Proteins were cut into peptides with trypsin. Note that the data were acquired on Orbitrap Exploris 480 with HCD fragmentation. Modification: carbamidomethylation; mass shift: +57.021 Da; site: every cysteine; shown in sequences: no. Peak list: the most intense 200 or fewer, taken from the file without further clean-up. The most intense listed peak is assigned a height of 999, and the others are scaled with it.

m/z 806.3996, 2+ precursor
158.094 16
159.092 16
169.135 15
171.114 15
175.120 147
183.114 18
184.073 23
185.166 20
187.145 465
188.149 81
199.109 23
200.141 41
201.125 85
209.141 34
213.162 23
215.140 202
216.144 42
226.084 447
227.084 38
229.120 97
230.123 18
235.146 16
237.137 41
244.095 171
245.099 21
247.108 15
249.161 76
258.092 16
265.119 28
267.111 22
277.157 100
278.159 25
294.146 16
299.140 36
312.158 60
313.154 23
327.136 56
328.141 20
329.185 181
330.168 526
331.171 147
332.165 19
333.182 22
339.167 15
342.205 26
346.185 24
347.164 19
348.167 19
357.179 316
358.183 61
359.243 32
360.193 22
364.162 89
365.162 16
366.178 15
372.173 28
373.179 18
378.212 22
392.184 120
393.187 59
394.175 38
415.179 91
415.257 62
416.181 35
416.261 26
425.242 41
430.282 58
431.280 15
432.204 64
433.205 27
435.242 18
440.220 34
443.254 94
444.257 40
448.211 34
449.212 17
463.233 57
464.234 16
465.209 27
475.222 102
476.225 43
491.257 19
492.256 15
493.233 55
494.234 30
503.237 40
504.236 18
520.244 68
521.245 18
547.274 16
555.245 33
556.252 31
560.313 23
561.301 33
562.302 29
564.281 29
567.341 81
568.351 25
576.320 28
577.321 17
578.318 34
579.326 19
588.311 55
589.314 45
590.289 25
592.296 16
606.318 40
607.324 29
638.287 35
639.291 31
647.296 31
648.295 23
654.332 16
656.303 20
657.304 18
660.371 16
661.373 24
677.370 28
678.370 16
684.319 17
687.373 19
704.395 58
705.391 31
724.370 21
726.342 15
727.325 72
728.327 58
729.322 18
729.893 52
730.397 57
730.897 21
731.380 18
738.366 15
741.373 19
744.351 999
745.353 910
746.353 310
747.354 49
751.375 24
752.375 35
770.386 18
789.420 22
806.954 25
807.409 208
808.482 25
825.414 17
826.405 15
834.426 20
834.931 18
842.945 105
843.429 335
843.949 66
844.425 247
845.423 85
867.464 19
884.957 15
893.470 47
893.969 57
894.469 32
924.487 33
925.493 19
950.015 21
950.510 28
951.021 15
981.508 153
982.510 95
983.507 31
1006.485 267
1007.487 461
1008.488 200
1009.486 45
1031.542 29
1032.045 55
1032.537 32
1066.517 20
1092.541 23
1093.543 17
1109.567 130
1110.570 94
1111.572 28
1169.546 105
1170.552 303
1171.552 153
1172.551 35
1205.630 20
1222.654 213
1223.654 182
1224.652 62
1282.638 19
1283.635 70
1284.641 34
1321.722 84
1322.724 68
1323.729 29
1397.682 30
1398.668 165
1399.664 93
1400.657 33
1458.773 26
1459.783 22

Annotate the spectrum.
| m/z | ion |
|---|---|
| 175.12 | y1 +R |
| 432.20 | y3 +PC |
| 503.24 | y4 +A |
| 647.30 | y6 +GS |
| 744.35 | y7 +P |
| 843.43 | y8 +V |
| 1006.49 | y9 +Y |
| 1169.55 | y10 +Y |
| 1282.64 | y11 +L |
| 215.14 | b2 +TI |
| 330.17 | b3 +D |
| 443.25 | b4 +L |
| 606.32 | b5 +Y |
| 1109.57 | b10 |
| 158.09 | y1-NH3 |
| 415.18 | y3-NH3 |
| 726.34 | y7-H2O |
| 727.33 | y7-NH3 |
| 364.16 | y7-NH3++ |
| 825.41 | y8-H2O |
| 312.16 | b3-H2O |
| 425.24 | b4-H2O |
| 588.31 | b5-H2O |
| 751.38 | b6-H2O |
| 187.15 | a2 |
| 415.26 | a4 |
| 201.13 | ID-CO internal |
| 229.12 | ID internal |
| 249.16 | LY-CO internal |
| 258.09 | PC internal |
| 277.16 | LY internal |
| 299.14 | YY-CO internal |
| 313.15 | PGSA internal |
| 327.14 | YY internal |
| 342.21 | IDL internal |
| 360.19 | YVP internal |
| 392.18 | DLY internal |
| 440.22 | LYY internal |
| 555.25 | DLYY internal |
| 188.15 | a2 M+1 |
| 216.14 | b2 M+1 |
| 230.12 | ID internal M+1 |
| 278.16 | LY internal M+1 |
| 328.14 | YY internal M+1 |
| 331.17 | b3 M+1 |
| 393.19 | DLY internal M+1 |
| 416.18 | y3-NH3 M+1 |
| 416.26 | a4 M+1 |
| 433.21 | y3 M+1 |
| 444.26 | b4 M+1 |
| 504.24 | y4 M+1 |
| 607.32 | b5 M+1 |
| 648.30 | y6 M+1 |
| 728.33 | y7-NH3 M+1 |
| 745.35 | y7 M+1 |
| 746.35 | y7 M+2 |
| 747.35 | y7 M+3 |
| 1110.57 | b10 M+1 |
| 1111.57 | b10 M+2 |

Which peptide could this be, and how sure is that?
TIDLYYVPGSAPCR - 99%

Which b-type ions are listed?
b2, b3, b4, b5 and b10.

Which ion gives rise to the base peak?
The signal at m/z 744.351 corresponds to y7, namely the last 7 residues (PGSAPCR), charge 1+.

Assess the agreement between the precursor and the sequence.
The theoretical m/z is 806.3954, which gives an error of +5.2 ppm.

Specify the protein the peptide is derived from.
Glutathione S-transferase delta (GST delta, Q60GK5), residues 2 to 15.